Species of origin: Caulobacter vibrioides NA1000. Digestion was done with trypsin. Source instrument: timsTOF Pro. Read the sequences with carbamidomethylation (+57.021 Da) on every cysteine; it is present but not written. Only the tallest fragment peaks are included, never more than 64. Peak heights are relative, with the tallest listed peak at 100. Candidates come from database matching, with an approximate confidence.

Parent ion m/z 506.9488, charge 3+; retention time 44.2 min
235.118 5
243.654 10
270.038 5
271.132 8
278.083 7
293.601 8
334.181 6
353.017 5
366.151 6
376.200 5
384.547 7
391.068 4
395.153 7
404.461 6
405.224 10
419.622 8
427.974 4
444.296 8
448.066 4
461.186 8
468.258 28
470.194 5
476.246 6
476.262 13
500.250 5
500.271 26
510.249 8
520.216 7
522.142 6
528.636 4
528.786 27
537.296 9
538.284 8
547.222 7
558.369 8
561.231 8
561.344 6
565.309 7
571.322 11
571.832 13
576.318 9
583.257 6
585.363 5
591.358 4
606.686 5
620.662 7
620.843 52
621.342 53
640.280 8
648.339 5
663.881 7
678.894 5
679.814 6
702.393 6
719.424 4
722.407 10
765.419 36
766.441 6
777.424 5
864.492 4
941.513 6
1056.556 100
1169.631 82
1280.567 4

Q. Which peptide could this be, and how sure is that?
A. VRPDPTVPHGLALF (prob. 0.98)

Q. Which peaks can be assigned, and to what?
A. int(PH) (235.118) | int(PHGL) (405.224) | b4+ (468.258) | int(PHGLA) (476.262) | b9++ (500.271) | b10++ (528.786) | b5+ (565.309) | b11-H2O++ (576.318) | b12++ (620.843) | b12++ iso1 (621.342) | b6-H2O+ (648.339) | b7+ (765.419) | b10+ (1056.556) | b11+ (1169.631)

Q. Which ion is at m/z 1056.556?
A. The signal at m/z 1056.556 is annotated b10+: the first 10 residues (VRPDPTVPHG), charge 1+.

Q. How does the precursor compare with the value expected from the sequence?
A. The error is -7.2 ppm relative to the theoretical m/z of 506.9524.